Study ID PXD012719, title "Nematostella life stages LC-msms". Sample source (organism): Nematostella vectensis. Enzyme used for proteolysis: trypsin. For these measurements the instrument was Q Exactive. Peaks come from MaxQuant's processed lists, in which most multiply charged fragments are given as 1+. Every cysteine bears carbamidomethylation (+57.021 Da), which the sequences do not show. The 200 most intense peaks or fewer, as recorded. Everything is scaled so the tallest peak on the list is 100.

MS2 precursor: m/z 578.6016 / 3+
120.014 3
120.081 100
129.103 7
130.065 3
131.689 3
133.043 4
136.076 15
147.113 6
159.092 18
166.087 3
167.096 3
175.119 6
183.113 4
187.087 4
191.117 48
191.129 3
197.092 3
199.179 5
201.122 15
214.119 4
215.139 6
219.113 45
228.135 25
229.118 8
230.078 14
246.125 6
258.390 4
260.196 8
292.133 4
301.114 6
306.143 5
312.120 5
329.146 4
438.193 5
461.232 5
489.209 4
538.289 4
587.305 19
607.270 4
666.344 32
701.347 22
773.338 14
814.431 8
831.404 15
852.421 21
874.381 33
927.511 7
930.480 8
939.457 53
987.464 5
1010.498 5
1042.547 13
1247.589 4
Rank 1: VNDAFAEITSEMNHR
P(correct): 90%
Formula: C72H112N22O26S
Theoretical neutral mass: 1732.7839 Da
Precursor error: -0.5 ppm
Matched intensity: 27%
Backbone bonds with an ion: 6 of 14
Protein: Mutator-like transposase domain-containing protein (NEMVEDRAFT_v1g245240, A7SH47)
Stretches of unproven order: V1-N2, A4-E7, S10-H14
Ion assignments: 175.12 is y1; 773.34 is y6; 874.38 is y7; 987.46 is y8; 214.12 is b2; 329.15 is b3; 197.09 is b2-NH3; 312.12 is b3-NH3; 301.11 is internal NDA; 120.08 is imm. F